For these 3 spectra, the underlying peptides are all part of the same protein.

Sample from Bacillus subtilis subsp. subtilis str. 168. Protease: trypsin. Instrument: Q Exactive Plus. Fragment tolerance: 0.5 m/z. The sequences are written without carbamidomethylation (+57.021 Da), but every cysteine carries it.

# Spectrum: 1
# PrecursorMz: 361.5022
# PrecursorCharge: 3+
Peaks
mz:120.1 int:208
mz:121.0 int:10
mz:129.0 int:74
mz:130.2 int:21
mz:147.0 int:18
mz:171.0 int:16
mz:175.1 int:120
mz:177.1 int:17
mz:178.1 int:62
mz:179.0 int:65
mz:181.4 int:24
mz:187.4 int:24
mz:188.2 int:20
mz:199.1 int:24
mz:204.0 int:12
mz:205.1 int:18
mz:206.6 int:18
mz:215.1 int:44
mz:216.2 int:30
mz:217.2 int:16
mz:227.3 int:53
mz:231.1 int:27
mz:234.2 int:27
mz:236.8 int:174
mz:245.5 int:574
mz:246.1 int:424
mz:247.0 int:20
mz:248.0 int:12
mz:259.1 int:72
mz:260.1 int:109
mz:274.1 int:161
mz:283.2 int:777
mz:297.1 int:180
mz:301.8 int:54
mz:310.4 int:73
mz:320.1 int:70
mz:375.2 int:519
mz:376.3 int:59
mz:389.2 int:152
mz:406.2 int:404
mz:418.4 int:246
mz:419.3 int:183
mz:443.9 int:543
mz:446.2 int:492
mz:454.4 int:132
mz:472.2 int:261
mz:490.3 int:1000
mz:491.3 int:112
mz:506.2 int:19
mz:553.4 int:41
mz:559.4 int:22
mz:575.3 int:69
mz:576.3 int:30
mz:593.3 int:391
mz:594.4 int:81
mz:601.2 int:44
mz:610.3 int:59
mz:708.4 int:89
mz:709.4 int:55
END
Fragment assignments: 175.1 y1, 246.1 y2, 375.2 y3, 490.3 y4, 245.5 y4^2, 260.1 b2, 389.2 b3, 446.2 b4, 593.3 b5, 297.1 b5^2, 708.4 b6, 472.2 y4-18, 236.8 y4-18^2, 120.1 imm(F), 376.3 y3 iso1, 491.3 y4 iso1, 594.4 b5 iso1
Best match: KMEGFDEAR (confidence 0.99)

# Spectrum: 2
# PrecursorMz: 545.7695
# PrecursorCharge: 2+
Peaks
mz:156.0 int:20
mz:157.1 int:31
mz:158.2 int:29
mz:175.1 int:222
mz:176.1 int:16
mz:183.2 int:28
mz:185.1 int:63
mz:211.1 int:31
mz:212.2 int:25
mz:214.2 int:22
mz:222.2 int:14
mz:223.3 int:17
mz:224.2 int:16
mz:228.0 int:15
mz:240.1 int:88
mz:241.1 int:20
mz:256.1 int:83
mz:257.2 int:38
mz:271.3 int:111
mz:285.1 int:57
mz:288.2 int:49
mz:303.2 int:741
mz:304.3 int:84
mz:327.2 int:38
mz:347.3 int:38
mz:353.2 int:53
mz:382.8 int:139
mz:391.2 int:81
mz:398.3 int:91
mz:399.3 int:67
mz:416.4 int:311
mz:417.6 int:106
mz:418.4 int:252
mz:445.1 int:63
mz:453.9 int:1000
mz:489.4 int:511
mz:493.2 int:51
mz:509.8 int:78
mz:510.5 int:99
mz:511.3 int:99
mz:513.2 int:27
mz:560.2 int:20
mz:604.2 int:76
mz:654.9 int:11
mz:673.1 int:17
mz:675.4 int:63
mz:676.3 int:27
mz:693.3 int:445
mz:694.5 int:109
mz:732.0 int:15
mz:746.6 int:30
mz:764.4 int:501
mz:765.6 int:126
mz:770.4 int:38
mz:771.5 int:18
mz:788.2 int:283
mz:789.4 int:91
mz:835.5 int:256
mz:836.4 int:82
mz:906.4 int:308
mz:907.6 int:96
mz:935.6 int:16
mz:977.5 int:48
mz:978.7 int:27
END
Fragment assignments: 175.1 y1, 303.2 y2, 693.3 y5, 347.3 y5^2, 764.4 y6, 382.8 y6^2, 835.5 y7, 906.4 y8, 453.9 y8^2, 977.5 y9, 489.4 y9^2, 185.1 b2, 256.1 b3, 327.2 b4, 398.3 b5, 788.2 b8, 675.4 y5-18, 770.4 b8-18, 418.4 y3 or y7^2, 694.5 y5 iso1, 765.6 y6 iso1, 771.5 b8-18 iso1, 789.4 b8 iso1, 836.4 y7 iso1, 907.6 y8 iso1, 978.7 y9 iso1
Best match: IAAAACDDKR (confidence 0.99)

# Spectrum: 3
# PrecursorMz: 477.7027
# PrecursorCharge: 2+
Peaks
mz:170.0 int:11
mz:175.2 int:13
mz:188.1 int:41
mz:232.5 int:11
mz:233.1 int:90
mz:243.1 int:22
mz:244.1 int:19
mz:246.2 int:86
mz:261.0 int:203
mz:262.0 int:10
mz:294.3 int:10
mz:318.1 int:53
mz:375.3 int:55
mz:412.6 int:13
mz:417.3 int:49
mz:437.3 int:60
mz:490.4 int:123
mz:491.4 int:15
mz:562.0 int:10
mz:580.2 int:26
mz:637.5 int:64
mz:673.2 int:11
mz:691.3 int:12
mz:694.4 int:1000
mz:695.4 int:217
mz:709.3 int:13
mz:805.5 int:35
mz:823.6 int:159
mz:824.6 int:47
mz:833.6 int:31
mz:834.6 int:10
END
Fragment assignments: 175.2 y1, 246.2 y2, 375.3 y3, 490.4 y4, 637.5 y5, 694.4 y6, 823.6 y7, 261.0 b2, 318.1 b3, 580.2 b5, 709.3 b6, 805.5 y7-18, 243.1 b2-18, 233.1 a2, 437.3 a4, 491.4 y4 iso1, 695.4 y6 iso1, 824.6 y7 iso1
Best match: MEGFDEAR (confidence 0.99)

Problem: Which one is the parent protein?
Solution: Ribosomal silencing factor RsfS (rsfS, P54457).

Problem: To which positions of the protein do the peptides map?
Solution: IAAAACDDKR (9-18), KMEGFDEAR (68-76), MEGFDEAR (69-76).

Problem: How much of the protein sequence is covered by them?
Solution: 19 of 118 amino acid residues (16%).